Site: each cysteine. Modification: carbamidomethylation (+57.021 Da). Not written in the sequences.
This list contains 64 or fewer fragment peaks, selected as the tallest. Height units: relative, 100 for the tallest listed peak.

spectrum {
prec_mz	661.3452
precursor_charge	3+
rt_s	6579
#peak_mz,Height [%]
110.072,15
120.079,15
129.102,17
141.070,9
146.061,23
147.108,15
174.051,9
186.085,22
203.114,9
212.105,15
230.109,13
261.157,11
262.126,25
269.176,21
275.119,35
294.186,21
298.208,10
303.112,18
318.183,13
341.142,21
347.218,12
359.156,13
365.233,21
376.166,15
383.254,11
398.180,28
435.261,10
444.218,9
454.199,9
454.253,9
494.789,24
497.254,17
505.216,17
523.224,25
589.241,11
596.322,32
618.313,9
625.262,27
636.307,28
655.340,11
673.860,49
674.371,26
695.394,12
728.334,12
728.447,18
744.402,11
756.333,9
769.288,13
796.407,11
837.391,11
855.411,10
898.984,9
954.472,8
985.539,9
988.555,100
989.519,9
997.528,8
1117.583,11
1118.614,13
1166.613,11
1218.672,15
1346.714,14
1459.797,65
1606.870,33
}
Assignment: GGAW[+3.9949]FLGATEPYHVVVFK (high, 90%)
PTMs: oxidation to kynurenine on W4
Calculated mass: 1981.0098 Da
Precursor mass error: +2.0 ppm
Intensity explained: 53%
Backbone bonds with an ion: 9 of 17
Annotation:
  988.555 y8
  1459.797 y13
  673.860 y12++
  1606.870 y14
  596.322 PYHVV internal
  636.307 b6
  523.224 b5
  494.789 y8++
  186.085 b3
  294.186 y2
  728.447 y6
  129.102 y1-H2O
  497.254 PYHV internal
  505.216 b5-H2O
  120.079 imm F
  110.072 imm H
  376.166 b4
  1218.672 y10
  1346.714 y12
  318.183 FLG internal
  359.156 GATE internal
  1117.583 y9
  655.340 prec-H2O+++
  618.313 b6-H2O
  898.984 y15++
  954.472 y17-NH3++

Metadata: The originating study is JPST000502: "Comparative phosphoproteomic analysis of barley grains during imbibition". Proteolysis was carried out with trypsin. MS/MS acquired on TripleTOF 5600.